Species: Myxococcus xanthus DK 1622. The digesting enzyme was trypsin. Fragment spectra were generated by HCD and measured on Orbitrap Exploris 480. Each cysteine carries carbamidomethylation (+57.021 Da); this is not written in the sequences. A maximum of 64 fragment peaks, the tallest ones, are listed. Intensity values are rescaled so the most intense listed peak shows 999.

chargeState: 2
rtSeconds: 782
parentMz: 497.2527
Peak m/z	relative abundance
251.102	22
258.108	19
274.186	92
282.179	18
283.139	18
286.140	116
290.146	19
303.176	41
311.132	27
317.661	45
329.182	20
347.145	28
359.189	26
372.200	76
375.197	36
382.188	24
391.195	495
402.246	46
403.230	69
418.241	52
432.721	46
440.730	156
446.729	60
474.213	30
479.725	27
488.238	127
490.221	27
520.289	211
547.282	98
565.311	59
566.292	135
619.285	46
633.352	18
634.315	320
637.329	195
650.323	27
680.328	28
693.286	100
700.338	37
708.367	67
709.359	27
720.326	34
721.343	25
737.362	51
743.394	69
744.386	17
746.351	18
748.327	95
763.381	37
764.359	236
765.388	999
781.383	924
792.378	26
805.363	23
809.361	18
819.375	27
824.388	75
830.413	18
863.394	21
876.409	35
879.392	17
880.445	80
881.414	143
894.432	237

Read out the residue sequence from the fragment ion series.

Neutral mass 992.491 Da (precursor m/z 497.2527, 2+).

The y ladder begins at 19.018 (water plus a proton) and is read from the C-terminus:
y2 274.186: +255.168 = possibly R + V
y3 403.230: +129.044 = E
y4 566.292: +163.062 = Y
y5 637.329: +71.037 = A
y6 708.367: +71.038 = A
y7 765.388: +57.021 = G
y8 894.432: +129.044 = E
Interval from the last y ion to the full peptide (MH+): 99.07 = V

b ions in order from the N-terminus, measured from a proton (1.007):
b(n) 286.140: +285.133 = possibly E + R, or V + W
b(n) 720.326: +434.186 = a gap, not read here
Gap from the last b ion to MH+ - H2O: 255.16 = possibly R + V

Sequence with mass gaps: VEGAAYE[255.168 Da].

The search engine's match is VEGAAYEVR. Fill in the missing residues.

255.168: VR, 255.170 by calculation
Total: 992.493 Da calculated, 992.491 Da from the precursor.

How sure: 99%
Explained peaks:
765.388  y7
894.432  y8
637.329  y5
566.292  y4
286.140  b3
274.186  y2
403.230  y3
708.367  y6
720.326  b7
258.108  internal EGA